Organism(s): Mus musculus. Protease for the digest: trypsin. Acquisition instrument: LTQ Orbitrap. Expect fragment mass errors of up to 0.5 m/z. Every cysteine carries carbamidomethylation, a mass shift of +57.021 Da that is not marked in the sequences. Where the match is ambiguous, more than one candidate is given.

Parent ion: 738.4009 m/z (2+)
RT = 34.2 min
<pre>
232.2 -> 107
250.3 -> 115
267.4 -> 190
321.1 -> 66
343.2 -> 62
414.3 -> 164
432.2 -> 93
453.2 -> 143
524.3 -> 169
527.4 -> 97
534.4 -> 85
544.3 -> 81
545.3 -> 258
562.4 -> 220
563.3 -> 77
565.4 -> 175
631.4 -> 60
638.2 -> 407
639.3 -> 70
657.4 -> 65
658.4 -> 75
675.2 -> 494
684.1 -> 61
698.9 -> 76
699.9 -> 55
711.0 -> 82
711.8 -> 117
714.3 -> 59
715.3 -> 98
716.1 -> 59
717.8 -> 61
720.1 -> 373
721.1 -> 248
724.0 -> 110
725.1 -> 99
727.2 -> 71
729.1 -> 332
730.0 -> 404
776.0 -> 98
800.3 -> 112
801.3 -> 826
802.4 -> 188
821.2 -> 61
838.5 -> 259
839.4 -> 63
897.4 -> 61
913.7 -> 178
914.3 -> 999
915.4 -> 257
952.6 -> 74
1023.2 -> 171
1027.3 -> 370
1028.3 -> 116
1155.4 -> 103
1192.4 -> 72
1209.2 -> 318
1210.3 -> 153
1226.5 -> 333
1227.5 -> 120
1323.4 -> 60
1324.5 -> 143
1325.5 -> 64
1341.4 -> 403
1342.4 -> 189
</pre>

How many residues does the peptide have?
13 amino acid residues.

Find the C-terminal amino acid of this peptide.
Lysine (K).

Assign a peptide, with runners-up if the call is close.
1. K[+6.0201]DAQILYNAGENK[+6.0201]	99%

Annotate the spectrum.
mz,ion
453.2,y4
524.3,y5
638.2,y6
801.3,y7
914.3,y8
1027.3,y9
1155.4,y10
1226.5,y11
1341.4,y12
250.3,b2
321.1,b3
562.4,b5
675.2,b6
838.5,b7
952.6,b8
1023.2,b9
897.4,y8-NH3
1324.5,y12-NH3
232.2,b2-H2O
432.2,b4-NH3
544.3,b5-H2O
545.3,b5-NH3
657.4,b6-H2O
658.4,b6-NH3
821.2,b7-NH3
1192.4,b11-NH3
729.1,parent-H2O++
563.3,b5 M+1
639.3,y6 M+1
802.4,y7 M+1
839.4,b7 M+1
915.4,y8 M+1
1028.3,y9 M+1
1227.5,y11 M+1
1325.5,y12-NH3 M+1
1342.4,y12 M+1

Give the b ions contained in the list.
b2, b3, b5, b6, b7, b8 and b9.

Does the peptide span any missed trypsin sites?
No.

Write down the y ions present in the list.
y4, y5, y6, y7, y8, y9, y10, y11 and y12.